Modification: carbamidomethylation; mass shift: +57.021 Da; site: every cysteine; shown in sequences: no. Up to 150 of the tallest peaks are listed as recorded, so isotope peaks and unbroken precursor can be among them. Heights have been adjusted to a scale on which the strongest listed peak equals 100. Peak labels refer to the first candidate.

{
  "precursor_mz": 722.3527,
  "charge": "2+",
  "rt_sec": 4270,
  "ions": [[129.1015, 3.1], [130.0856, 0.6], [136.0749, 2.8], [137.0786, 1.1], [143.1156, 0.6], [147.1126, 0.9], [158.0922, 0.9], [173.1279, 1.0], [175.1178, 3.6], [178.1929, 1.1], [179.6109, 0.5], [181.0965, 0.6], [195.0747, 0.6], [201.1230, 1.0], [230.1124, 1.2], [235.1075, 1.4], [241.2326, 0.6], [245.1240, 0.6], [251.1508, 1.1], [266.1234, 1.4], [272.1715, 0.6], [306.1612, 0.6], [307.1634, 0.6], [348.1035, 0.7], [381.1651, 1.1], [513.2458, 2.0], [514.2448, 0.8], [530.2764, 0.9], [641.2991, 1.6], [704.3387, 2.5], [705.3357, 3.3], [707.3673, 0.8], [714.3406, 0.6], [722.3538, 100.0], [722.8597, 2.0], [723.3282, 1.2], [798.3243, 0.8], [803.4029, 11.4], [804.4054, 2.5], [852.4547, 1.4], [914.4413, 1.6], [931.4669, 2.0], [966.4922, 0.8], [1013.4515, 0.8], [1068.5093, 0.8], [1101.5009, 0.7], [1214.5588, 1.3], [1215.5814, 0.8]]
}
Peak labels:
y1-NH3: 158.0922
y1: 175.1178
a2: 235.1075
internal-LH: 251.1508
internal-HQ: 266.1234
b4: 513.2458
b4 isotope: 514.2448
b5: 641.2991
precursor^2+: 722.3538
precursor^2+ isotope: 722.8597
y7: 803.4029
y7 isotope: 804.4054
y8-NH3: 914.4413
y8: 931.4669
y9: 1068.5093
Likeliest peptide: DFLHQPPFGETR (90%)
Molecular formula: C66H94N18O19
Precursor mass error: -2.4 ppm
Share of listed intensity explained: 79%
Bond coverage: 4 of 11
Protein: Transmembrane protein 161A (TMEM161A, Q9NX61)
Observed mass: 1442.691 Da
Order taken from the database: D1-L3, P6-T11

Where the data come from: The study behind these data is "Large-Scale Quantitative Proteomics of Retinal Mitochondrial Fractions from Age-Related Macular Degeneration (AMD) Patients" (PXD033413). Sample: Homo sapiens. Conditions of this sample: material: retinal pigment epithelium, organelle-enriched fraction; clinical group: early AMD (Minnesota Grading System stage 2). Protease: trypsin. Instrument for these spectra: Orbitrap Fusion Lumos.